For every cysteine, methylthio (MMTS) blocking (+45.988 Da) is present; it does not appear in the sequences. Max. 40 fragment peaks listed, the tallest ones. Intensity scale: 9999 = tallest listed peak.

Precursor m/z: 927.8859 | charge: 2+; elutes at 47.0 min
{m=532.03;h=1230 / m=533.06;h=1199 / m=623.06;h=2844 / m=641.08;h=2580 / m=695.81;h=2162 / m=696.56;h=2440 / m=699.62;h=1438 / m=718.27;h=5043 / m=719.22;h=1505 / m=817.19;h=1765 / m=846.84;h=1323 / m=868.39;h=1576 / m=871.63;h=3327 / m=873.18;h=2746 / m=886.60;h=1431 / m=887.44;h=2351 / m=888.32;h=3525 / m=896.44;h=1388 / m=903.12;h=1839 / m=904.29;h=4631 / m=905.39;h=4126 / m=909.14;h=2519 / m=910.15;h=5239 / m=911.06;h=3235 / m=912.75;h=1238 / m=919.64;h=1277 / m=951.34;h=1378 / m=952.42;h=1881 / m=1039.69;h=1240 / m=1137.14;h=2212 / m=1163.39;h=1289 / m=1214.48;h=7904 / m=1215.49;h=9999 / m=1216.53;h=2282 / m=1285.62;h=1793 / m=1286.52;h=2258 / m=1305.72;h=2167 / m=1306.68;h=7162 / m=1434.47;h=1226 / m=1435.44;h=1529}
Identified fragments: 532.03 [y5] | 718.27 [y7 +SV] | 817.19 [y8 +V] | 904.29 [y9 +S] | 1214.48 [y12 +PNV] | 1285.62 [y13 +A] | 1434.47 [y14 +C] | 641.08 [b6] | 951.34 [b9 +PNV] | 868.39 [b17^2] | 623.06 [b6-18] | 719.22 [y7 isotope]
Best match: M(ox)SGECAPNVSVSVSTSHT (90%)
Precursor error: -1.2 ppm | Backbone bonds with an ion: 8 of 17 | Protein match: Keratin, type II cytoskeletal 1 (KRT1, P04264) | Residues: 493-510 | Precursor neutral mass: 1853.757 Da | Specificity: one end was not made by the enzyme

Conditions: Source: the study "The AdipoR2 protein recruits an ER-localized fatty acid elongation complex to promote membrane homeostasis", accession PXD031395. Organisms in this study: Caenorhabditis elegans and Homo sapiens. Conditions of this sample: material: whole worms; extract: anti-HA immunoprecipitate; method: Orbitrap Fusion, CID ion trap. The enzyme used for digestion was trypsin. Note that fragmentation was by CID. Fragment masses are of low resolution, good to about 0.5 m/z.